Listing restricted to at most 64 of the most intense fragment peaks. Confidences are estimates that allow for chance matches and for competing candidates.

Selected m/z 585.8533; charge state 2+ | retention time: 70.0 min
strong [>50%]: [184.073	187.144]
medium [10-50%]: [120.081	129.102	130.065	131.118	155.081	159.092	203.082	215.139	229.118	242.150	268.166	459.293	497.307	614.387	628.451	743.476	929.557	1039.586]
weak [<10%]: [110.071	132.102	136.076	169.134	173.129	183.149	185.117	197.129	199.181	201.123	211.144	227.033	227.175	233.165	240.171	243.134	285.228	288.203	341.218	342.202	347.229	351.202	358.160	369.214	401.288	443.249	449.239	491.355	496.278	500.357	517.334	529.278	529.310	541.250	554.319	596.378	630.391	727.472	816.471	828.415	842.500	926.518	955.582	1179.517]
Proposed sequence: LQWDKVLRL 99%
Monoisotopic mass: 1169.6921 Da | Backbone bonds with an ion: 8 of 8 | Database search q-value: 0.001 | From protein: N-acetylgalactosamine kinase (GALK2, Q01415) | Position in protein: 260-268 | Protein's organism: Homo sapiens | Observed mass: 1169.692 Da | Stretches of unproven order: none
Peak annotations: y1 = 132.102 | y2 = 288.203 | y3 = 401.288 | y4 = 500.357 | y5 = 628.451 | y6 = 743.476 | y7 = 929.557 | y8++ = 529.310 | b2 = 242.150 | immonium W = 159.092
Probable second peptide in the scan: TLIDLPGITKV, charge 2, m/z 585.36; its peaks: b2 = 215.139 | y3 = 347.229 | b4 = 443.249 | y5 = 517.334 | y6 = 614.387 | y7 = 727.472 | y8 = 842.500 | y9 = 955.582

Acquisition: Organism(s): Homo sapiens. Sample details: material: lung tumor tissue; clinical group: non-small cell lung carcinoma; extract: MHC class I immunoprecipitation (W6/32), eluted peptides. The spectra come from peptides that were not subjected to protease digestion. What were the spectra measured on? orbitrap.